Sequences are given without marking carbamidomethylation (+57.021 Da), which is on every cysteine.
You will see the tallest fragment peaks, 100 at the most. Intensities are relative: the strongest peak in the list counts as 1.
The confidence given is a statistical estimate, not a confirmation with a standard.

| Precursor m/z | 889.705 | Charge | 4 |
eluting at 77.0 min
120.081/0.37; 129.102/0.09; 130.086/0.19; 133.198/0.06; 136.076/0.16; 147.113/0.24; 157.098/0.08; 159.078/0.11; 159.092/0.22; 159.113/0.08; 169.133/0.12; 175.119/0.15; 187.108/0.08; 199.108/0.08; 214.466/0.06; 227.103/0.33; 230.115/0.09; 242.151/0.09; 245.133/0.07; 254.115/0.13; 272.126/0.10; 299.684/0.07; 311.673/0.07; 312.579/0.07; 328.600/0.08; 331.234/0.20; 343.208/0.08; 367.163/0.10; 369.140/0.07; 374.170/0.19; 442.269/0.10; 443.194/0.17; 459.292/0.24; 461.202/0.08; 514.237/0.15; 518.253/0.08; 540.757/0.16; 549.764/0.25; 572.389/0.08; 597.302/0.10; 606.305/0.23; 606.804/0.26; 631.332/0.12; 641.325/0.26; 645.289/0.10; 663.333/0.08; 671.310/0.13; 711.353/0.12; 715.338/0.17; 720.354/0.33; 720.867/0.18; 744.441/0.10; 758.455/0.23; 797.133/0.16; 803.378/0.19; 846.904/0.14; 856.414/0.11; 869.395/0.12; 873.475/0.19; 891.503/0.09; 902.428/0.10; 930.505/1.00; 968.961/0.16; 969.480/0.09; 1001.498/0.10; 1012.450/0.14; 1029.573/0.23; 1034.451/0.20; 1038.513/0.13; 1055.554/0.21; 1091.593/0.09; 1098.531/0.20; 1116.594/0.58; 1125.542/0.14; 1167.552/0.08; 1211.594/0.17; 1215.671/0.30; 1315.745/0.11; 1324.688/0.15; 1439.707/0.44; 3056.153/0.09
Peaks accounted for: y8 (930.51); y10 (1116.59); b14 (1439.71); immonium F (120.08); PE internal (227.10); b14++ (720.35); y11 (1215.67); b12++ isotope (606.80); b11++ (549.76); y1 (147.11); y4 (459.29); b12++ (606.31); y6 (758.46); y9 (1029.57); immonium W (159.09); b11 (1098.53); y3 (331.23); y7 (873.48); y1-NH3 (130.09); PEF internal (374.17); b7 (715.34); b12 (1211.59); b19++ (968.96); b11-H2O++ (540.76); b10++ (514.24); b13 (1324.69); b17-H2O++ (846.90); PSS-H2O internal (254.12); b14-H2O++ (711.35); b2 (159.08); b12-H2O++ (597.30); y19-H2O++ (1001.50); y4-NH3 (442.27); b4-H2O (367.16); PSSPEF internal (645.29); PSS internal (272.13); y1-H2O (129.10); LQ internal (242.15); SPEF internal (461.20); VS-CO internal (159.11); VS internal (187.11); PE-CO internal (199.11); VG internal (157.10)
Proposed sequence: TGPESSRPNTALLDPSSPEFSAVVSVGDWLQAIK [confident]
Modified residues: none | Theoretical neutral mass: 3554.7893 Da | Bonds covered: 17 of 33 | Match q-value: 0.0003 | From protein: receptor protein-tyrosine kinase (Epha4, D3ZZK3) | Location: 891-924 | Taxon: Rattus norvegicus | Stretches of unproven order: T1-G2, P3-R7, P8-T10, P15-E19, F20-V23, W29-L30, A32-I33

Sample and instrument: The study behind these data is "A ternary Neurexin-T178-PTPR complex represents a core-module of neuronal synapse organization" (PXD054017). Organisms in this study: Mus musculus and Rattus norvegicus. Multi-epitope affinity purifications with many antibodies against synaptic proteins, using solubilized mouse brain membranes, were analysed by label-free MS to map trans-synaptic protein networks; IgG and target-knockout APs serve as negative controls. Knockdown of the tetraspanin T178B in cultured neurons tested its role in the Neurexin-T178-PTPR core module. Enzymatic digestion was performed using trypsin.